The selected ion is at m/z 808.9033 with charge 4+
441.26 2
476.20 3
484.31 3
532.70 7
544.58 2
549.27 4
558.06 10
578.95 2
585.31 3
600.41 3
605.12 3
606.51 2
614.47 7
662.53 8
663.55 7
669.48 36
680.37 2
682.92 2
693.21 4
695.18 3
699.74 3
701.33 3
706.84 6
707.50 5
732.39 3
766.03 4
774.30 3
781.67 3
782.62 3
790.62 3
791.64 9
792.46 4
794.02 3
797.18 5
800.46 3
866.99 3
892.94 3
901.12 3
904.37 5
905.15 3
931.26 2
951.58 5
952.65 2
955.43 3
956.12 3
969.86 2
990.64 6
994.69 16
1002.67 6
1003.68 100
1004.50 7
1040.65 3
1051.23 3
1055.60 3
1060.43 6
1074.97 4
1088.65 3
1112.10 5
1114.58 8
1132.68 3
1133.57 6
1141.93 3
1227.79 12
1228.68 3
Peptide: IVSHSVQEAYLPTGEGC[Carbamidomethyl]LSVDDNVAGLVHR[Label:13C(6)15N(4)] [fairly confident, 90%]
Modified residues: carbamidomethylation on C17 and a heavy SILAC label on R30 | Elemental formula: C132[13C]6H220N36[15N]4O47S | Monoisotopic mass: 3231.5858 Da | Intensity explained: 51% | Cleavages seen: 5 of 29 | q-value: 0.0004 | Observed mass: 3231.584 Da | Residues whose order the peaks leave open: I1-A9, P12-D21, D22-V24, A25-R30
Peak labels: 1003.68 = y19²⁺, 669.48 = y19³⁺, 994.69 = y19-H2O²⁺, 1227.79 = b11 or b23-H2O²⁺, 558.06 = b10²⁺, 1114.58 = b10, 662.53 = y6, 990.64 = y9, 951.58 = b9, 1088.65 = y10-NH3, 952.65 = b9 isotope

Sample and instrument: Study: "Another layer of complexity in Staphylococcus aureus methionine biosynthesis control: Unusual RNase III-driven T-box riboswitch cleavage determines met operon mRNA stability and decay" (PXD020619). The biological source of the sample is Staphylococcus aureus subsp. aureus str. Newman. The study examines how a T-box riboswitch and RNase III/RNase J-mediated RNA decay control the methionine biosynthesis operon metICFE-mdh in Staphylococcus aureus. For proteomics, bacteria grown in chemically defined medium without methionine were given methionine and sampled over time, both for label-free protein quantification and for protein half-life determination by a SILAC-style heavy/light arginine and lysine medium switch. Peptides were generated by digestion with trypsin. Frag. method: CID. Fragments were measured at unit resolution, so match them within 0.5 m/z.